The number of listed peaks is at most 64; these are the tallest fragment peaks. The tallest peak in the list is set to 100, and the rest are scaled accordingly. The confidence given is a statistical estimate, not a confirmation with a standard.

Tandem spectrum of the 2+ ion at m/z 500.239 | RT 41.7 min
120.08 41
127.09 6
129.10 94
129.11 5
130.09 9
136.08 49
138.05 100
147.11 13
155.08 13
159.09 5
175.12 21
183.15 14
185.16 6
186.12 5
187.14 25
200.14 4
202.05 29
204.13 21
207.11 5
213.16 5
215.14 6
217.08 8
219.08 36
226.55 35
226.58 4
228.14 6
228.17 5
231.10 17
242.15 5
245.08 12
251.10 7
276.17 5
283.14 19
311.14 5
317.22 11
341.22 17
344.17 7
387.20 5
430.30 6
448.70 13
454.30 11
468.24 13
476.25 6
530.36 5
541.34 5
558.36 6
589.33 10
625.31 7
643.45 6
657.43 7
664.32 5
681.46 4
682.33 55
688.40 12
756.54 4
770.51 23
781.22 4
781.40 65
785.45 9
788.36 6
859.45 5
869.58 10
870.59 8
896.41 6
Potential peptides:
1. AM(+15.99)VGTYWR (confidence 0.99)
PTMs: oxidation on M2 | Theoretical neutral mass: 998.4644 Da | Intensity explained: 28% | Cleavages seen: 4 of 7 | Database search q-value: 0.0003 | Taxon: Fervidobacterium changbaicum | Measured neutral mass: 998.463 Da
Peaks accounted for:
175.12  y1
625.31  y4
682.33  y5
781.40  y6
219.08  b2
344.17  y2-NH3
664.32  y5-H2O
155.08  b2-CH4SO
468.24  prec-CH4SO(2+)
129.11  imm. R
136.08  imm. Y
159.09  imm. W

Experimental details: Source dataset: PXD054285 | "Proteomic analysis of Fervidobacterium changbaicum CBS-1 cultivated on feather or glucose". This one is from Fervidobacterium changbaicum. Enzyme: trypsin. The experiment used Orbitrap Exploris 480 as its mass spectrometer.